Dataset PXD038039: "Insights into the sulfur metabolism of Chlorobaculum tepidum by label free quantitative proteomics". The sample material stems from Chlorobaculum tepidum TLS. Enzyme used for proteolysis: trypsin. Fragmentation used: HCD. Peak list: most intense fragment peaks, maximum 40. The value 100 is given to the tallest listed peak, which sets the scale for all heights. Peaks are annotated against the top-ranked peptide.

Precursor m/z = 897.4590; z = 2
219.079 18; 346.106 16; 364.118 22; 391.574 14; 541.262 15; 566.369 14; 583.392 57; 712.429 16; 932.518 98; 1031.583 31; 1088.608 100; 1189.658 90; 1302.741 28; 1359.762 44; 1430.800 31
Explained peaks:
219.08	int. M[Oxidation]A
346.11	b3-H2O
364.12	b3
541.26	b6-CH4SO
566.37	y5-NH3
583.39	y5
712.43	y6
932.52	y8
1031.58	y9
1088.61	y10
1189.66	y11
1302.74	y12
1359.76	y13
1430.80	y14
Candidate: DTM[Oxidation]AGLTGVGYEPLVVR (99%)
Modifications: oxidation on M3 | Elemental formula: C78H128N20O26S | Precursor mass error: +0.3 ppm | Explained intensity: 98% | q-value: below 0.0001 | From protein: Uncharacterized protein (CT0347, Q8KFH9) | Protein's organism: Chlorobaculum tepidum | Measured neutral mass: 1792.903 Da | Order taken from the database: D1-M3, G10-Y11, P13-R17